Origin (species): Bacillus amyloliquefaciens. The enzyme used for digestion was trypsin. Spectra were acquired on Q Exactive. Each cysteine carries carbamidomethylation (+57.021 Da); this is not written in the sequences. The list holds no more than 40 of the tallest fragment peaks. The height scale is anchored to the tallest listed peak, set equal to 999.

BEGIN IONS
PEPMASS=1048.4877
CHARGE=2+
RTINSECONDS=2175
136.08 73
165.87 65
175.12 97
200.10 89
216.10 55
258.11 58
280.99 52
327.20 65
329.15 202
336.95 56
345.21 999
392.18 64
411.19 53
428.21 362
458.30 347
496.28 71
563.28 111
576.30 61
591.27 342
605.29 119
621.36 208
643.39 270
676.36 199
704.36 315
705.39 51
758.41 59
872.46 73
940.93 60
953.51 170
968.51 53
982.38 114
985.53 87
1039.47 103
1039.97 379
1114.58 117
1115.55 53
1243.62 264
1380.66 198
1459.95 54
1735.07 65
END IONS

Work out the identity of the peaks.
y1 at 175.12 | y5 at 643.39 | y6 at 758.41 | y7 at 872.46 | y8 at 985.53 | y9 at 1114.58 | y10 at 1243.62 | y15^2 at 940.93 | b2 at 216.10 | b8 at 982.38 | y8-17 at 968.51 | precursor-18^2 at 1039.47 | precursor-17^2 at 1039.97

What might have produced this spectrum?
- SQEEQNHEELNDQLQVR - 99%

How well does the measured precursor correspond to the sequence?
That is an error of +2.0 ppm, since the calculated m/z is 1048.4856.